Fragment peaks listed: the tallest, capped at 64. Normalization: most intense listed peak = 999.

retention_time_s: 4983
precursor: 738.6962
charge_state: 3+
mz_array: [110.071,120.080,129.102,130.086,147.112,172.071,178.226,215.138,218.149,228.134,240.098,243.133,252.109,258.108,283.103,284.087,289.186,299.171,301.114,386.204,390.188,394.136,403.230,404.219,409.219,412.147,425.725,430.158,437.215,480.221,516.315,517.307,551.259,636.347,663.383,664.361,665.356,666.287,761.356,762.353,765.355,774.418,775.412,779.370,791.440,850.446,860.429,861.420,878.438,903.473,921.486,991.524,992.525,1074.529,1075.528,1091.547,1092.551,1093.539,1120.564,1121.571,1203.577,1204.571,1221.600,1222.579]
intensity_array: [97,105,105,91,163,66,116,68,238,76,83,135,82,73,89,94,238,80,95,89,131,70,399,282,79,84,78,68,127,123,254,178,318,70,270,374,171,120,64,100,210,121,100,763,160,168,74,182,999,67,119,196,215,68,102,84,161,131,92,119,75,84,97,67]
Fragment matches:
y1	147.112
y2	218.149
y6	665.356
y10	1093.539
y11	1222.579
b4	437.215
b5	551.259
b7	779.370
b7++	390.188
b8	878.438
b9	991.524
b10	1120.564
y1-H2O	129.102
y1-NH3	130.086
y7-H2O	775.412
y10-H2O	1075.528
y11-H2O	1204.571
b7-H2O	761.356
b8-H2O	860.429
b8-NH3	861.420
a4	409.219
a8	850.446
internal-GN	172.071
internal-LE-CO	215.138
internal-NI	228.134
internal-EQ-H2O	240.098
internal-LE	243.133
internal-HN	252.109
internal-EQ	258.108
internal-EGN-H2O	283.103
internal-EGN	301.114
internal-EGNE	430.158
internal-HNIN(+0.98)	480.221
immonium H	110.071
immonium F	120.080
b7-H2O M+1	762.353
b9 M+1	992.525
b10 M+1	1121.571
Best candidate: LGEHNIN(+0.98)VLEGNEQFVNSAK isolated at M+1 80%; LGEHNIN(+0.98)VLEGN(+0.98)EQFVNSAK 5%
Source protein: Anionic trypsin-2 (A0A7N5JCN5) | Measured neutral mass: 2213.067 Da (M+1 peak)

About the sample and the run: Conditions of this sample: method: data-dependent acquisition. Digestion of the proteins employed trypsin. The peptide ions were fragmented by HCD.